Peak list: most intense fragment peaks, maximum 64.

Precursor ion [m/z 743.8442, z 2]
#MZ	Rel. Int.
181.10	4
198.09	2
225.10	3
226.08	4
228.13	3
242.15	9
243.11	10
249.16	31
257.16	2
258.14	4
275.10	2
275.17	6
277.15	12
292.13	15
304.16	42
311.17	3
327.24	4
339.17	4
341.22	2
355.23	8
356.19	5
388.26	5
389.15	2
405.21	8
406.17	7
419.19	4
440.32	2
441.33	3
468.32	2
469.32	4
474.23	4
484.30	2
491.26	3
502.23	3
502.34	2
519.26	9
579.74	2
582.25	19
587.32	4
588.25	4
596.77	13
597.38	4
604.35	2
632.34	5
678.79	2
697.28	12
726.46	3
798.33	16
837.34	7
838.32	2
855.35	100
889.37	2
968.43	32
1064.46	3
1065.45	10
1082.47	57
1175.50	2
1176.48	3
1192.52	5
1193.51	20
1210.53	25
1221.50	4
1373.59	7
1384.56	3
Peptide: IYQNLGTDYDER, probability 99%
Modifications: none | Formula: C64H95N17O24 | Monoisotopic mass: 1485.6736 Da | Intensity explained: 81% | Backbone bonds with an ion: 10 of 11 | Protein: Prohibitin (CTHT_0063420, G0SEE1) | Protein positions: 106-117 | Order not shown by the fragments: E11-R12
Explained peaks:
ion	m/z
int(NL)	228.13
int(QN)	243.11
a2	249.16
b2	277.15
int(YQ)	292.13
y2	304.16
int(QNL)	356.19
b3	405.21
int(YQN)	406.17
y3	419.19
a4	491.26
b4-NH3	502.23
b4	519.26
y4	582.25
y10-H2O++	596.77
a5	604.35
b5	632.34
y11-NH3++	678.79
y5	697.28
y6	798.33
y7-H2O	837.34
y7-NH3	838.32
y7	855.35
y8	968.43
y9-H2O	1064.46
y9-NH3	1065.45
y9	1082.47
y10-H2O	1192.52
y10-NH3	1193.51
y10	1210.53
y11	1373.59

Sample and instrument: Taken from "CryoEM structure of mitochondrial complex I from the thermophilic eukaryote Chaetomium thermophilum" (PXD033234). The biological source of the sample is Thermochaetoides thermophila. Conditions of this sample: material: purified mitochondrial complex I. Peptides were generated by digestion with trypsin. The mass spectrometer used was Orbitrap Fusion Lumos, with HCD as the fragmentation method.